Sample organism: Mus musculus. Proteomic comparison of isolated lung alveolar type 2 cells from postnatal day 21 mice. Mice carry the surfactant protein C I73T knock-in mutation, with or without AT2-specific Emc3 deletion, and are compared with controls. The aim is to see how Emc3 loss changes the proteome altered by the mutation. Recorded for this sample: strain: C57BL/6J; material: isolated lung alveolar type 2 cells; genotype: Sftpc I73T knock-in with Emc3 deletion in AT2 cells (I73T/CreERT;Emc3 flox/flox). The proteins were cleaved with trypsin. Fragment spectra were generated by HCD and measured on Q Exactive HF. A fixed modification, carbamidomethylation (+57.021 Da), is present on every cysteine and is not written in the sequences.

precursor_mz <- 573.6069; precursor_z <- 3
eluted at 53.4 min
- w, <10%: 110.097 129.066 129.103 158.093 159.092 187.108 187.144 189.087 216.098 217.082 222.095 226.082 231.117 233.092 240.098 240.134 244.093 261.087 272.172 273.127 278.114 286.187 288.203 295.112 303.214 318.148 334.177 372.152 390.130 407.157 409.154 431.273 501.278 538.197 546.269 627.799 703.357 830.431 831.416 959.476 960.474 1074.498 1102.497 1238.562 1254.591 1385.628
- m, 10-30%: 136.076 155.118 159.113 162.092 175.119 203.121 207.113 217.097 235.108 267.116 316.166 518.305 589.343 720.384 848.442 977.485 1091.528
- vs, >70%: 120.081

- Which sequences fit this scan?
  FSVMYNEQMASQKR
Probability: 99%

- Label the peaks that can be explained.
  120.081 → F immonium
136.076 → Y immonium
158.093 → y1-NH3+
159.113 → SV-CO internal
175.119 → y1+
187.108 → SV internal
203.121 → VM-CO internal
207.113 → a2+
216.098 → SQ internal
217.097 → b2-H2O+
226.082 → NE-H2O internal
231.117 → VM internal
235.108 → b2+
244.093 → NE internal
267.116 → MY-CO internal
278.114 → YN internal
286.187 → y2-NH3+
295.112 → MY internal
303.214 → y2+
316.166 → b3-H2O+
318.148 → SVM internal
334.177 → b3+
372.152 → NEQ internal
407.157 → YNE internal
409.154 → MYN internal
431.273 → y3+
501.278 → y4-NH3+
518.305 → y4+
538.197 → MYNE internal
546.269 → y9++
589.343 → y5+
627.799 → y10++
703.357 → y6-NH3+
720.384 → y6+
830.431 → y7-H2O+
831.416 → y7-NH3+
848.442 → y7+
959.476 → y8-H2O+
960.474 → y8-H2O+ isotope
977.485 → y8+
1074.498 → y9-NH3+
1091.528 → y9+
1254.591 → y10+
1385.628 → y11+

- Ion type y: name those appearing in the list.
  y1, y2, y3, y4, y5, y6, y7, y8, y9, y10 and y11.